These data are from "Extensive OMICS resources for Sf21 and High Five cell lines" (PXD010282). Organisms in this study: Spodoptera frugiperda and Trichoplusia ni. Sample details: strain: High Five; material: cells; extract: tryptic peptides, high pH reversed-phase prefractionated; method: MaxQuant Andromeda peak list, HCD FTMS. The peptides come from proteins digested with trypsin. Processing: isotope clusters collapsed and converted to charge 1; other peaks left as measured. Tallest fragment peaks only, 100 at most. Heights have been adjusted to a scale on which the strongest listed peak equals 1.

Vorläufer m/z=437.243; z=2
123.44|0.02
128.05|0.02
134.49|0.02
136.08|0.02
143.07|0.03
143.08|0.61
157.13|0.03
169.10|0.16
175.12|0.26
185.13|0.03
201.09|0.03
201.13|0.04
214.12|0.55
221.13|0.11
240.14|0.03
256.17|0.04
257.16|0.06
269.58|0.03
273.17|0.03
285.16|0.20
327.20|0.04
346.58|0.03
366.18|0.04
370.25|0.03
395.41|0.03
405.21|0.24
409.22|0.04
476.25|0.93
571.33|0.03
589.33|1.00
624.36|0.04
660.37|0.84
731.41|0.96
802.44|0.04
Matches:
- AAAALATER: 99%
Modifications: none; Molecular formula: C36H64N12O13; Monoisotopic mass: 872.4716 Da; Explained intensity: 88%; Bonds covered: 7 of 8; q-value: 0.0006; Residues the ladder does not order: T7-E8
Labelled peaks: 143.08 is b2, 157.13 is AL-28 internal, 175.12 is y1, 185.13 is AL internal, 214.12 is b3, 256.17 is AAL internal, 257.16 is a4, 285.16 is b4, 327.20 is AAAL internal, 405.21 is y3, 476.25 is y4, 571.33 is y5-18, 589.33 is y5, 660.37 is y6, 731.41 is y7, 802.44 is y8